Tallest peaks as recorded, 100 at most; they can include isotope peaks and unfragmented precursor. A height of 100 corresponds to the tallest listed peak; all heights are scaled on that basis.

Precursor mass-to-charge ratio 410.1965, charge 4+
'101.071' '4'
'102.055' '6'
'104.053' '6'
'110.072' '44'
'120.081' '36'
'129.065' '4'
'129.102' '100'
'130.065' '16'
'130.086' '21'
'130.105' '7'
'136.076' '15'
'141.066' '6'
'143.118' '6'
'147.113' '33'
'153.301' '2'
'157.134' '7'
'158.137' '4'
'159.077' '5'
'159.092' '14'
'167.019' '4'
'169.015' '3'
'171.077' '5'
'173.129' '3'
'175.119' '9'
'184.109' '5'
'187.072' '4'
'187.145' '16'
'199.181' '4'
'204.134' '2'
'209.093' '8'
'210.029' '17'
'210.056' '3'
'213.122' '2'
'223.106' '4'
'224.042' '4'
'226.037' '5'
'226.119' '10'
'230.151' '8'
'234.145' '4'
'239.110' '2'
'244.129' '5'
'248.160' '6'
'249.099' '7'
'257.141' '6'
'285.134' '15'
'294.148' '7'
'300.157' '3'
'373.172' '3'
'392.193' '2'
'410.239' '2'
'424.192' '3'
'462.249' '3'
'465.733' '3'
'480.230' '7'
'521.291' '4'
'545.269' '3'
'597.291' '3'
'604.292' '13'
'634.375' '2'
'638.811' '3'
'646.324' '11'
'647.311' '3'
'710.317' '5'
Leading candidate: TDKEGIFHTEWM(+15.99)K
Confidence in the match: 99%
Modified residues: oxidation on M12 | Formula: C73H108N18O23S | Monoisotopic mass: 1636.7555 Da | Share of listed intensity explained: 55% | Cleavages seen: 5 of 12 | Neutral mass: 1636.757 Da | Residues whose order the peaks leave open: T1-F7, T9-E10
Peaks accounted for:
102.055 → imm. E
104.053 → imm. M
110.072 → imm. H
120.081 → imm. F
129.102 → y1-H2O
130.086 → y1-NH3
130.105 → y1-H2O M+1
147.113 → y1
159.092 → imm. W
230.151 → y2-CH4SO
294.148 → y2
300.157 → internal EGI
373.172 → internal DKE
392.193 → y6-CH4SO(2+)
424.192 → y6(2+)
480.230 → y3
545.269 → y8-H2O(2+)
646.324 → y5-CH4SO
710.317 → y5

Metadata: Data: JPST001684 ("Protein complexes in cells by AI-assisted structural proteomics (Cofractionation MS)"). The sample material stems from Bacillus subtilis subsp. subtilis str. 168. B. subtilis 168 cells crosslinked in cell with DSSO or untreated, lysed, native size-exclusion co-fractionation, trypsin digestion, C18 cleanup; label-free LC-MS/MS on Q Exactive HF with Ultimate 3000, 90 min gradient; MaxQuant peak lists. Experimental condition: strain: 168. Enzyme used for proteolysis: trypsin.